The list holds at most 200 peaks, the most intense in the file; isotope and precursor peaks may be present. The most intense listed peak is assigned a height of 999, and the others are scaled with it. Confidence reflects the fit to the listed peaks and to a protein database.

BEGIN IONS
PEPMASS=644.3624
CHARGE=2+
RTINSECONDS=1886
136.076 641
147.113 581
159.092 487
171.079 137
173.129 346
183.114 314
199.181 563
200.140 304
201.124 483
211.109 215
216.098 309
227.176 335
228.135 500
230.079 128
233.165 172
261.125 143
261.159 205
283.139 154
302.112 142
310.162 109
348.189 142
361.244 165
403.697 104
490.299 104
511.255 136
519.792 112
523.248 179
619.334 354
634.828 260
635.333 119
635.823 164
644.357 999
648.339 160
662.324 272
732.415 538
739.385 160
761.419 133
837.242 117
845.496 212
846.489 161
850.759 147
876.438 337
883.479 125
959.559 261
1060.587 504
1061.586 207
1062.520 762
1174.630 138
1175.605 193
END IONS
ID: LNTNLIEETIK - 0.99
Formula: C56H98N14O20
Calculated monoisotopic mass: 1286.7082 Da
Bond coverage: 7 of 10
Neutral mass: 1286.710 Da
Ions assigned:
| m/z | ion |
|---|---|
| 147.113 | y1 |
| 200.140 | a2 |
| 211.109 | b2-17 |
| 228.135 | b2 |
| 310.162 | y5^2 |
| 361.244 | y3 |
| 619.334 | y5 |
| 644.357 | parent^2 |
| 732.415 | y6 |
| 845.496 | y7 |
| 1060.587 | y9 |
| 1061.586 | y9 iso1 |
| 1174.630 | y10 |

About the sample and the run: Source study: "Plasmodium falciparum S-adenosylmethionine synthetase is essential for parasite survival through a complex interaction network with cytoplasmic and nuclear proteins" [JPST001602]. Experimental condition: organism: Plasmodium falciparum; strain: NF54; extract: streptavidin pull-down of biotinylated proteins; method: nanoLC-MS/MS Orbitrap Exploris 480 DDA positive mode. Digestion protease: trypsin. Fragmentation mode: HCD.